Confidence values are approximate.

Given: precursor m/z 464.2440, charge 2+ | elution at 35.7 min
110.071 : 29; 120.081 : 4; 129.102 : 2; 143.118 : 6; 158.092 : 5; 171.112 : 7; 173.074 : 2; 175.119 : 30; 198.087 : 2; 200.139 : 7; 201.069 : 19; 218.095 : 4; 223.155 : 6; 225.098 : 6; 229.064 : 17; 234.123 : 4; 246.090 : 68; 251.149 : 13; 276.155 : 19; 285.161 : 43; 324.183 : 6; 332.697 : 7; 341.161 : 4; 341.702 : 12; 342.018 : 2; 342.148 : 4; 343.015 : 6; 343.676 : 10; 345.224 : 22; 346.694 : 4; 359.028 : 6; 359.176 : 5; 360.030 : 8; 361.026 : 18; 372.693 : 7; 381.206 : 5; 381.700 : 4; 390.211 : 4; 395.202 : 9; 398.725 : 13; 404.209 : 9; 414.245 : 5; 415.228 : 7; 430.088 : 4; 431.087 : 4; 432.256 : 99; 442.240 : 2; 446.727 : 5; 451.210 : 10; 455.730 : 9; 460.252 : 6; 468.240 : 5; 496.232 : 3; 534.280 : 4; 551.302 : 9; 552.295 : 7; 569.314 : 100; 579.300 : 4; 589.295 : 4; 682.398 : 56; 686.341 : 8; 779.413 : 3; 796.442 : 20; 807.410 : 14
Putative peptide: MNLHSGLR
Estimated probability: 99%
Not ruled out: none close
Elemental formula: C38H66N14O11S; Explained intensity: 77%; Bonds covered: 6 of 7; Precursor neutral mass: 926.473 Da; Residues the ladder does not order: G6-L7
Annotated peaks: y1 +R at 175.119; y3 +GL at 345.224; y4 +S at 432.256; y5 +H at 569.314; y5 2+ at 285.161; y6 +L at 682.398; y6 2+ at 341.702; y7 +N at 796.442; y7 2+ at 398.725; b2 +MN at 246.090; b3 +L at 359.176; b4 +H at 496.232; y1-NH3 at 158.092; y4-H2O at 414.245; y4-NH3 at 415.228; y5-H2O at 551.302; y5-H2O 2+ at 276.155; y6-H2O 2+ at 332.697; y7-NH3 at 779.413; y7-NH3 2+ at 390.211; b2-NH3 at 229.064; b3-H2O at 341.161; b3-NH3 at 342.148; a2 at 218.095; a4 at 468.240; prec-NH3 2+ at 455.730; internal GL-CO at 143.118; internal GL at 171.112; internal LH-CO at 223.155; internal HS at 225.098; internal LH at 251.149; internal LHSG at 395.202; imm(H) at 110.071

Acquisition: Origin (species): Homo sapiens. Tandem mass spectra were obtained by HCD.